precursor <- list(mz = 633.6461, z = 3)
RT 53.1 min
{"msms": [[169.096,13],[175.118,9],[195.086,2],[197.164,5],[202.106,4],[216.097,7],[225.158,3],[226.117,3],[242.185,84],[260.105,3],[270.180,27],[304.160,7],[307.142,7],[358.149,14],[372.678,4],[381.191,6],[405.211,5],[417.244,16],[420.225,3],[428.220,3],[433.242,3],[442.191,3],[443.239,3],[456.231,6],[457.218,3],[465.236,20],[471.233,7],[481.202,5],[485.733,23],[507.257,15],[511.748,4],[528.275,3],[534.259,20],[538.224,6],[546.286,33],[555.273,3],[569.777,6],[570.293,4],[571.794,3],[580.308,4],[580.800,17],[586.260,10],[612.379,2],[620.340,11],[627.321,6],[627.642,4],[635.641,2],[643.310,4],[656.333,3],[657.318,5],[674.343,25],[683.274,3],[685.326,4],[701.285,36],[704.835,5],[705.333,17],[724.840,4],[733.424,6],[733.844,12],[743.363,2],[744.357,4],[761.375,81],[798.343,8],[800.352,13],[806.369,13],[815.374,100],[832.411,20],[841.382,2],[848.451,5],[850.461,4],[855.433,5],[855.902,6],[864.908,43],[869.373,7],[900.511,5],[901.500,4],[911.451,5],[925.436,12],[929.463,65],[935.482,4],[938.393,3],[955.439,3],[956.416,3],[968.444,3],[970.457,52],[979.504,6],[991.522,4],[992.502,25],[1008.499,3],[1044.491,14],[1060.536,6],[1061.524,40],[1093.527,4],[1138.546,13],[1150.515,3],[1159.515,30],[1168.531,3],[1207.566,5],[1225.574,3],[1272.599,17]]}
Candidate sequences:
1. [Carbamidomethyl]-IVYGHLDDPASQEIER | likely, 75%
2. something else | unlikely, 25%
Neutral mass: 1897.916 Da
Peaks accounted for: 815.374 = y14^2 | 242.185 = a2 | 761.375 = y6 | 929.463 = y8 | 970.457 = b8 | 864.908 = y15^2 | 546.286 = y4 | 1159.515 = y10 | 270.180 = b2 | 674.343 = y5 | 485.733 = b8^2 | 534.259 = b9^2 | 832.411 = y7 | 465.236 = y8^2 | 1272.599 = y11 | 705.333 = y12^2 | 417.244 = y3 | 1044.491 = y9 | 358.149 = internal-YGH | 1138.546 = b10 | 169.096 = internal-PA | 806.369 = y14-H2O^2 | 733.844 = y13^2 | 175.118 = y1 | 471.233 = internal-YGHL | 304.160 = y2 | 216.097 = internal-SQ | 627.321 = b5 | 855.902 = y15-H2O^2 | 456.231 = y8-H2O^2 | 381.191 = y6^2 | 569.777 = b10^2 | 911.451 = y8-H2O | 657.318 = y5-NH3 | 855.433 = b7 | 1207.566 = b11-H2O | 481.202 = internal-HLDD | 372.678 = y6-NH3^2 | 627.642 = precursor-H2O^3 | 724.840 = y13-H2O^2 | 457.218 = internal-VYGH | 1225.574 = b11 | 656.333 = y5-H2O | 428.220 = b7^2 | 528.275 = y4-H2O | 433.242 = b3 | 195.086 = internal-GH | 743.363 = y6-H2O

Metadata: Sample species: Homo sapiens. Proteolysis: trypsin. The measurements used Orbitrap Fusion Lumos as the mass spectrometer and HCD for fragmentation.